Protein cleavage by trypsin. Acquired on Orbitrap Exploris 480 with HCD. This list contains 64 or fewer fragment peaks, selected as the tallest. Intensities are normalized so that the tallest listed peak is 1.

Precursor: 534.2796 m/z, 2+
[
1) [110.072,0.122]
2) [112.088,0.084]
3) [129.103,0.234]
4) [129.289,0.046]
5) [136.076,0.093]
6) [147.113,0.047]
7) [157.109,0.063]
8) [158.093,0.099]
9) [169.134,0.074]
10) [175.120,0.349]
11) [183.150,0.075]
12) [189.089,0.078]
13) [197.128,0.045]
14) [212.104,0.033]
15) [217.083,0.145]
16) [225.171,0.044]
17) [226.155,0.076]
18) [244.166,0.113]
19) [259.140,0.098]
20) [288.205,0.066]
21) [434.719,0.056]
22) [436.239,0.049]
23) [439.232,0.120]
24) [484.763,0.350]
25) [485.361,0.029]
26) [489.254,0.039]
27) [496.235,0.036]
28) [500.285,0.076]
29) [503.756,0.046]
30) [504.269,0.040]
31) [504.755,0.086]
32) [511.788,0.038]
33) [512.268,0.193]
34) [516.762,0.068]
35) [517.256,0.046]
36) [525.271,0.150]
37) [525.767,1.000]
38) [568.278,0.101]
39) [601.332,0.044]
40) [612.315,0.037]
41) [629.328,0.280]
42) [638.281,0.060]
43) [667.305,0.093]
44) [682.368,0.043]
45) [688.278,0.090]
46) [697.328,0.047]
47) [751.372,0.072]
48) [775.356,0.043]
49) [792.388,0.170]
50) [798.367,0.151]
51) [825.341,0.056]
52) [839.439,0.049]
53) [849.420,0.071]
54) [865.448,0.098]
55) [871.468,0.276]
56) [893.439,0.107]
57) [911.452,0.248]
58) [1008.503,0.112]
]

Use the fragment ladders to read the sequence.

The neutral mass of the precursor (m/z 534.2796, 2+) is 1066.545 Da.

y fragments, read from the C-terminus, starting with one water and one proton (19.018):
y1 175.120: +156.102 = R
y3 439.232: +264.112 = perhaps T + Y (order unknown)
y4 568.278: +129.046 = E
y6 798.367: +230.089 = perhaps E + T, or M + V (order unknown)
y7 911.452: +113.085 = L/I
Subtracting the last y ion from MH+: 156.10 = R

Stepping through the b ions from the N-terminus, beginning from a proton (1.007):
b? 500.285: +499.278 = unidentified residues
b? 629.328: +129.043 = E
b? 792.388: +163.060 = Y
b? 893.439: +101.051 = T
From the last b ion to the whole peptide (MH+, less water): 156.10 = R

Combined: RL<gap 230.089>EYTR. These steps give only the mass of each gap. Read L as L or I.

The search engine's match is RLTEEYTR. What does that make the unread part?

230.089 = TE (calculated 230.090)
The peptide's calculated mass is 1066.541 Da.

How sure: near certain
Assigned peaks: 175.120: y1, 439.232: y3, 568.278: y4, 798.367: y6, 911.452: y7, 500.285: b4, 629.328: b5, 792.388: b6, 893.439: b7, 157.109: y1-H2O, 158.093: y1-NH3, 259.140: y2-NH3, 601.332: a5, 865.448: a7, 525.271: precursor-H2O++, 525.767: precursor-NH3++, 112.088: imm. R-NH3, 136.076: imm. Y